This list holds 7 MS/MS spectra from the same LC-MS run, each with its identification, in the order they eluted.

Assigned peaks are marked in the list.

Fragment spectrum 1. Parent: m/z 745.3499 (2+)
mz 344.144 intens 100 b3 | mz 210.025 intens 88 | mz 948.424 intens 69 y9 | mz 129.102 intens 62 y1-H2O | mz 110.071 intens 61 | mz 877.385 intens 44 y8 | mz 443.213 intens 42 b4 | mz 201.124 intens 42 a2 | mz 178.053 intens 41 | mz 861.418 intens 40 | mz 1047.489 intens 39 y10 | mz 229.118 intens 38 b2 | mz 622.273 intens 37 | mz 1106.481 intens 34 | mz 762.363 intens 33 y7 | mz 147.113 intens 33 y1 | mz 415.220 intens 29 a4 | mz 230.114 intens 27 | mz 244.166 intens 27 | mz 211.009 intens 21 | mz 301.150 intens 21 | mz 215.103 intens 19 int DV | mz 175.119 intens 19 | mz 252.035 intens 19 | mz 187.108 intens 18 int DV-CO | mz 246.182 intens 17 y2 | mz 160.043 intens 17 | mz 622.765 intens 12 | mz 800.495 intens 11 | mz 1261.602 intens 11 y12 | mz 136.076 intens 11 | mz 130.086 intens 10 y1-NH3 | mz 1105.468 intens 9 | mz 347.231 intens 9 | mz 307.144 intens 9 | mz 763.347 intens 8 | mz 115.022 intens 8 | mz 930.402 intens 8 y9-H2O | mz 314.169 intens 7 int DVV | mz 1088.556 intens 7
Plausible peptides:
1. VEDVVAN(+0.98)GTNEDVK, 95%
Mods: deamidation on N7 | Formula: C61H100N16O27 | Theoretical neutral mass: 1488.6944 Da | Precursor mass error: -6.1 ppm | Measured neutral mass: 1488.685 Da

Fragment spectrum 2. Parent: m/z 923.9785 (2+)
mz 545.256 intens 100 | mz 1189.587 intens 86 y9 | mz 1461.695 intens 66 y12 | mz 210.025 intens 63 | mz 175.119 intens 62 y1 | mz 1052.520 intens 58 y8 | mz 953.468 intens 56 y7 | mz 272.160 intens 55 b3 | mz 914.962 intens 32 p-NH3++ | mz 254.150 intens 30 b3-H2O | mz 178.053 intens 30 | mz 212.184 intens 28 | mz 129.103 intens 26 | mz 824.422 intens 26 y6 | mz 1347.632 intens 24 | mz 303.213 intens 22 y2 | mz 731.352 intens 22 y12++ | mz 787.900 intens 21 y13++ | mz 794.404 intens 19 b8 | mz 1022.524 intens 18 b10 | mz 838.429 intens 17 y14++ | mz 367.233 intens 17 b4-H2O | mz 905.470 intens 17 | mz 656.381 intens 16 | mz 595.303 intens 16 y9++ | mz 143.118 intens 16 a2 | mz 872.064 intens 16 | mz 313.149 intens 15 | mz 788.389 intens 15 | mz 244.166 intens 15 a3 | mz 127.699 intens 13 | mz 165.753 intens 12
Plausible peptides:
1. GITINSAHVEYQTEKR via the M+1 peak, 99%
Mods: none | Formula: C79H128N24O27 | Theoretical neutral mass: 1844.9381 Da | Measured neutral mass: 1845.942 Da (M+1 peak)

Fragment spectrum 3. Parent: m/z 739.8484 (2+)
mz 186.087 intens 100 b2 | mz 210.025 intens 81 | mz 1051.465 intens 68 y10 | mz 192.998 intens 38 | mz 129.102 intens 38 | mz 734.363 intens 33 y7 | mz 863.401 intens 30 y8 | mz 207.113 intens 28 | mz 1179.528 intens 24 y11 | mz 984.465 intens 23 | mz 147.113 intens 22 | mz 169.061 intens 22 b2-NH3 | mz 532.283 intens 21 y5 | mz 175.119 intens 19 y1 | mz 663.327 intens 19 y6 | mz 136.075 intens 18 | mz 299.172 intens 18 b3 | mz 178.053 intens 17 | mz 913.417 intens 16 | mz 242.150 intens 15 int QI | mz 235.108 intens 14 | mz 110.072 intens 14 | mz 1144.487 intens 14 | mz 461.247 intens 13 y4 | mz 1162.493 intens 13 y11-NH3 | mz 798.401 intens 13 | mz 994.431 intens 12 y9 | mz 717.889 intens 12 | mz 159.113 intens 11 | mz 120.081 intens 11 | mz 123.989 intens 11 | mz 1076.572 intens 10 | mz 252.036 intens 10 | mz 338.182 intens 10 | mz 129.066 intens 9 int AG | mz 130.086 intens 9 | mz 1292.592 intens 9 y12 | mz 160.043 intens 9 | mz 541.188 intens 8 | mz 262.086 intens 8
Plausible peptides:
1. GQIQGMEAMAGTQR via the M+1 peak, 99%
Mods: none | Formula: C58H100N20O21S2 | Theoretical neutral mass: 1476.6813 Da | Measured neutral mass: 1477.682 Da (M+1 peak)

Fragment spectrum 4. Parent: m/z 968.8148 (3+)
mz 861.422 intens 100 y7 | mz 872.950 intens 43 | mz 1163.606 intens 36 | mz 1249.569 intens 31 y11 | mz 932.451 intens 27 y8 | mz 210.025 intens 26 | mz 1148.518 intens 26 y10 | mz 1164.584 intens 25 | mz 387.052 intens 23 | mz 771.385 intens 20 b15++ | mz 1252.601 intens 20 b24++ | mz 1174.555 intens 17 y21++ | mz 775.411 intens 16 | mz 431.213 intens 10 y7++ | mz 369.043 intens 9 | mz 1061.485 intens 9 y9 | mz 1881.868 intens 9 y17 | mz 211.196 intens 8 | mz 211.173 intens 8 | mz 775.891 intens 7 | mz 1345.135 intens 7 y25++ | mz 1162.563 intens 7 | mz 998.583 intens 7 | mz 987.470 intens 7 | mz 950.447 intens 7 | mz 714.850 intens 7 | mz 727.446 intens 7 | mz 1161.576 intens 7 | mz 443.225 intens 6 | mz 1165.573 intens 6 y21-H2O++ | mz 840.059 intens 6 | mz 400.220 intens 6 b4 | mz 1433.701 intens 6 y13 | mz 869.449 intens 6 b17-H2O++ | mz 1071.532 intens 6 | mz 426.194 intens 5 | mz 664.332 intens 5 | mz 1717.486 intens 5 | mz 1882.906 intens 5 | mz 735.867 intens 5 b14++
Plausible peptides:
1. ITNAGVLESHPHDVAITSEAPNYSRPQ via the M+1 peak, 90%
Mods: none | Formula: C125H195N37O43 | Theoretical neutral mass: 2902.4209 Da | Measured neutral mass: 2903.423 Da (M+1 peak)

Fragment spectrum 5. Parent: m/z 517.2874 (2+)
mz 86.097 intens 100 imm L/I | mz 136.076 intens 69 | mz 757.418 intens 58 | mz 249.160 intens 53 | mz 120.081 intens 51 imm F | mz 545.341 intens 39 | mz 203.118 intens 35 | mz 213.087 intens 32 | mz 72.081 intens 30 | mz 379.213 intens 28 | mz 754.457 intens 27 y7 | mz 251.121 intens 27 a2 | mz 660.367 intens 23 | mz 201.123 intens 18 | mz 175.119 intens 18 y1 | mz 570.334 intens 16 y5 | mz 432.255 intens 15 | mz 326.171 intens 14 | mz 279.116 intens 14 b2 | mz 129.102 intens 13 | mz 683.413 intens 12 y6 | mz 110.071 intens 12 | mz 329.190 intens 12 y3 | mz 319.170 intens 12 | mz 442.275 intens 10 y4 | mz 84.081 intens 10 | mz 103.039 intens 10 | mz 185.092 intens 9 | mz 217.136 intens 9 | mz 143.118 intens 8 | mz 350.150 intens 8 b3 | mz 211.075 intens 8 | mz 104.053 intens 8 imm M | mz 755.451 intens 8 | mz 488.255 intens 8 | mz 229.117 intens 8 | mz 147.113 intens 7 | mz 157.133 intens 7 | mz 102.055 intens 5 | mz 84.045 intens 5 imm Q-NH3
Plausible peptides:
1. FMALQLPGR via the M+1 peak, 99%
Mods: none | Formula: C47H77N13O11S | Theoretical neutral mass: 1031.5586 Da | Measured neutral mass: 1032.560 Da (M+1 peak)

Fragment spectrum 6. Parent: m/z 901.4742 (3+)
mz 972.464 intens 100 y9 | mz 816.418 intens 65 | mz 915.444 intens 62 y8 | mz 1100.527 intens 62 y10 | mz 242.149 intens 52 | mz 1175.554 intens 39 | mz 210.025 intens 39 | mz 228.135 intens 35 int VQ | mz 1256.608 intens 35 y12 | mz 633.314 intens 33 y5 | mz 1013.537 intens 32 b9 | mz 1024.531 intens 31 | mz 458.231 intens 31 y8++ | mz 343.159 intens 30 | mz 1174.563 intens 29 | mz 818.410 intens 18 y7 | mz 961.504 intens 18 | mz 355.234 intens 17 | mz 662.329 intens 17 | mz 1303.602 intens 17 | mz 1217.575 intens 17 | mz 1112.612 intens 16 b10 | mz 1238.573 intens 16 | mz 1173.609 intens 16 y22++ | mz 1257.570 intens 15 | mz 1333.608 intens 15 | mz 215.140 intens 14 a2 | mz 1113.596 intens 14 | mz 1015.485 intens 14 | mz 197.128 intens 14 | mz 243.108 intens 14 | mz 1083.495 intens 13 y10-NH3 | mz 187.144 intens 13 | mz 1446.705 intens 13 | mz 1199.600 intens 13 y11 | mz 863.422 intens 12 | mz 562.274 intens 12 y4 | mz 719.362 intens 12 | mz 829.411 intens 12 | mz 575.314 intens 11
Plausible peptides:
1. EILKDETIAVIGYGVQGPGQAC(+57.02)NLR via the M+1 peak, 90%
Mods: carbamidomethylation on C22 | Formula: C117H193N33O38S | Theoretical neutral mass: 2700.3905 Da | Measured neutral mass: 2701.401 Da (M+1 peak)

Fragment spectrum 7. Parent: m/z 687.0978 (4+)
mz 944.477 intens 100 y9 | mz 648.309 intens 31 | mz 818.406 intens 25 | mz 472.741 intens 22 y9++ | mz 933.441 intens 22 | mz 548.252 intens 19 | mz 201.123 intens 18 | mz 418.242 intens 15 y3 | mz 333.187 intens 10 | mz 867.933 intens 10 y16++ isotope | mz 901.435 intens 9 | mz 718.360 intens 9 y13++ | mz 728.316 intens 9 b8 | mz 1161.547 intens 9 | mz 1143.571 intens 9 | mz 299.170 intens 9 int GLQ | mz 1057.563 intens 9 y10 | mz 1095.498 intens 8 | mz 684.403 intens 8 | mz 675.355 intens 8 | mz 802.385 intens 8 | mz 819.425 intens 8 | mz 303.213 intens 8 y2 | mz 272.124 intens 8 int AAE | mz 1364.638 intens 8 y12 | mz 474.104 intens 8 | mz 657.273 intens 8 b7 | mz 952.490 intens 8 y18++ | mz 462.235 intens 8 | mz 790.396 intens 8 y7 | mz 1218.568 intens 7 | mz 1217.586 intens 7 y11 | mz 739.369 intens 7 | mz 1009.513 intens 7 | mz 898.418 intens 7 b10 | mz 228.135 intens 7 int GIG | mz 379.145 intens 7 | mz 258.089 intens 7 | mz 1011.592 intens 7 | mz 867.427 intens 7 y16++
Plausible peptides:
1. NAAEAAEAIGIGLQAFC(+57.02)IPGSVADDRK via the M+1 peak, 98%
Mods: carbamidomethylation on C17 | Formula: C117H190N34O40S | Theoretical neutral mass: 2743.3599 Da | Measured neutral mass: 2744.362 Da (M+1 peak)

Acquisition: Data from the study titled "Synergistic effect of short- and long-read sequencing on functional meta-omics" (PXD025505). The study compares short-read, long-read and hybrid metagenomic assemblies for gene and protein prediction. For one human fecal sample from a healthy volunteer, metatranscriptomic and metaproteomic data were used to check the metagenome-based protein predictions. The single metaproteomic run is searched against the predicted protein databases. Experimental condition: organism: human gut metagenome; material: feces; clinical group: healthy; extract: protein fraction from sequential DNA/RNA/protein extraction, in-gel tryptic digest. The digesting enzyme was trypsin. Data acquired on Q Exactive HF.